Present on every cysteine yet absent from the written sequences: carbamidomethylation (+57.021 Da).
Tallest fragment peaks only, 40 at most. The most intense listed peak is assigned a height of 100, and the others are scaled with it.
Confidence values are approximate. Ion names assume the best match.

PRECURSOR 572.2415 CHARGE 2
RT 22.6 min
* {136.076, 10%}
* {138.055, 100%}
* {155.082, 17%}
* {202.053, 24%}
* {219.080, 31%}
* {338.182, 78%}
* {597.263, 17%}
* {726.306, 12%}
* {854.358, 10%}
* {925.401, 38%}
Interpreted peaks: [(338.182, "y2"), (925.401, "y8"), (219.080, "b2"), (597.263, "y5"), (155.082, "b2-64"), (726.306, "y6"), (854.358, "y7"), (136.076, "immonium Y")]
ID: AM[Oxidation]AQESGDYR
Estimated probability: 99%
Alternative assignments: nothing close
Formula: C45H70N14O19S; Calculated mass: 1142.4662 Da; Error: +1.9 ppm; Share of listed intensity explained: 63%; Bonds covered: 5 of 9; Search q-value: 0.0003; Protein match: C4a anaphylatoxin (LOC100059239, A0A9L0R7H5); Taxon: Equus caballus; Peptide ends: one end was not made by the enzyme; Order taken from the database: A1-M2, S6-D8, Y9-R10

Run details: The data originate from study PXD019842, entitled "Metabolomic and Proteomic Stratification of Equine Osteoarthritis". Sample: Equus caballus. Synovial fluid treated with hyaluronidase and filtered; native or ProteoMiner-depleted; trypsin (plus Lys-C for depleted) digestion; nanoLC Q Exactive, 60, 90 or 120 min gradients. Conditions of this sample: material: synovial fluid; extract: ProteoMiner depleted. The proteins were cleaved with trypsin. The instrument in this experiment was Q Exactive.